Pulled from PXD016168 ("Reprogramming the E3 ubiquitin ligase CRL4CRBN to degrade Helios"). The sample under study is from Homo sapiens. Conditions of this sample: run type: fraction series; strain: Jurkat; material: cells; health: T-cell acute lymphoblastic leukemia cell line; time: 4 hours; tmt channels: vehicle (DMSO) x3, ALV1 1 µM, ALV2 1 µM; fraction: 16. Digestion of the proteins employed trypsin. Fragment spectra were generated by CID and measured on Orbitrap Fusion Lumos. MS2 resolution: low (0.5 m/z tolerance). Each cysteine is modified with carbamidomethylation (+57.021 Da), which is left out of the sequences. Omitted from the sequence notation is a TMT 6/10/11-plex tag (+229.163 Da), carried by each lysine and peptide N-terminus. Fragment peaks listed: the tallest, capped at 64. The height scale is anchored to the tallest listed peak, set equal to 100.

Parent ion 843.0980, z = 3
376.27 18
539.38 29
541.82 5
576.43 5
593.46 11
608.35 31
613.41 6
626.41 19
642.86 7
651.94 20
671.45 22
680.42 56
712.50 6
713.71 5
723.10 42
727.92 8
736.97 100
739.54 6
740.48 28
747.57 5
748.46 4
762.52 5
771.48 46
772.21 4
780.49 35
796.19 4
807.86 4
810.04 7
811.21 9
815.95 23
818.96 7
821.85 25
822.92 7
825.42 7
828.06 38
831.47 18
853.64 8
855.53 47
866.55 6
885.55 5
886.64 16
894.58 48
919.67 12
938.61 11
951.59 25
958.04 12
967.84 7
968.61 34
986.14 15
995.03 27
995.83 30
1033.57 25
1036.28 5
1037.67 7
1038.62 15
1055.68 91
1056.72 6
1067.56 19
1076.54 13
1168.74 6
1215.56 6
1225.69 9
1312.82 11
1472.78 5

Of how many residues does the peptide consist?
Number of residues: 19.

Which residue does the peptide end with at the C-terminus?
K (lysine).

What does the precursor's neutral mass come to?
2526.272 Da, found by subtracting 1.00728 from the m/z and multiplying the difference by 3.

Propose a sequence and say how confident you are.
IIHGSESM[+15.9949]DSGISLDNSYK
Reliability: secure
Lower-ranked matches: nothing close

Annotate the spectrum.
376.27 → y1
539.38 → y2
593.46 → b3
608.35 → b9^2+
613.41 → y9^2+
626.41 → y3
642.86 → b10-H2O^2+
651.94 → b10^2+
671.45 → b11-H2O^2+
680.42 → b11^2+
727.92 → b12-H2O^2+
736.97 → b12^2+
740.48 → y4
771.48 → b13-H2O^2+
780.49 → b13^2+
828.06 → b14-H2O^2+
831.47 → y13^2+
855.53 → y5
866.55 → b6
885.55 → b15-H2O^2+
894.58 → b15^2+
951.59 → b16^2+ or y6-NH3
968.61 → y6
986.14 → b17-H2O^2+
995.03 → b17^2+
1037.67 → y7-H2O
1038.62 → y7-NH3
1055.68 → y7
1056.72 → y7 M+1
1067.56 → b18-H2O^2+
1076.54 → b18^2+
1168.74 → y8
1215.56 → b9
1225.69 → y9
1312.82 → y10
1472.78 → b12